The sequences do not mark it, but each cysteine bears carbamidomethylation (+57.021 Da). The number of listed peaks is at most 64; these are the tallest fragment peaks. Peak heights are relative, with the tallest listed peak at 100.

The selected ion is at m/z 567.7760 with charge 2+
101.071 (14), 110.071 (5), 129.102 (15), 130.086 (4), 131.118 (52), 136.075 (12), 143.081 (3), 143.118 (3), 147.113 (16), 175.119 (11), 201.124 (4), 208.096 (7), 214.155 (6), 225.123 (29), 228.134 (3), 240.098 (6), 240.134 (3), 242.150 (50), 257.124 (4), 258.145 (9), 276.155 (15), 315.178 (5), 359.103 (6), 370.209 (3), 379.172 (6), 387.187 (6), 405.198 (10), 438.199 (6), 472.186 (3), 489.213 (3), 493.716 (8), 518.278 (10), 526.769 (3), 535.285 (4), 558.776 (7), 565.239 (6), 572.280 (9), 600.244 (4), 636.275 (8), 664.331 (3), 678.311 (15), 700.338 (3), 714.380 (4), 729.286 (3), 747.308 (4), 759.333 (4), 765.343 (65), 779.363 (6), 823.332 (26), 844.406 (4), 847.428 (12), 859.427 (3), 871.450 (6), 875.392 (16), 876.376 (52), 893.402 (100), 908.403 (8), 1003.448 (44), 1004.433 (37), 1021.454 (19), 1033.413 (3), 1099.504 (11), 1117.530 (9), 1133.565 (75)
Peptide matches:
1. LQQSCLEEK (99%)
Formula: C46H79N13O18S | Theoretical neutral mass: 1133.5387 Da | Share of listed intensity explained: 61% | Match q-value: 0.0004 | Measured neutral mass: 1133.537 Da | Stretches of unproven order: none
Fragment assignments: 147.113 (y1 +K); 276.155 (y2 +E); 405.198 (y3 +E); 518.278 (y4 +L); 678.311 (y5 +C); 765.343 (y6 +S); 893.402 (y7 +Q); 1021.454 (y8 +Q); 242.150 (b2 +LQ); 370.209 (b3 +Q); 129.102 (y1-H2O); 130.086 (y1-NH3); 258.145 (y2-H2O); 387.187 (y3-H2O); 875.392 (y7-H2O); 876.376 (y7-NH3); 438.199 (y7-H2O++); 1003.448 (y8-H2O); 1004.433 (y8-NH3); 225.123 (b2-NH3); 600.244 (b5-NH3); 214.155 (a2); 558.776 (precursor-H2O++); 257.124 (QQ internal); 489.213 (QSCL internal); 101.071 (imm(Q))

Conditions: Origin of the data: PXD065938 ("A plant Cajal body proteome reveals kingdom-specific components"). In terms of species, the sample is from Nicotiana benthamiana. Sample details: material: leaf nuclear fractions and isolated Cajal bodies; extract: fluorescence-activated sorted nuclei and particles, crosslink reversed; method: label-free, Orbitrap Exploris 480, top20 HCD; pooled peak list. Protein digestion was performed with trypsin. The peak lists were processed by MaxQuant, which moves fragments of known charge to their 1+ m/z.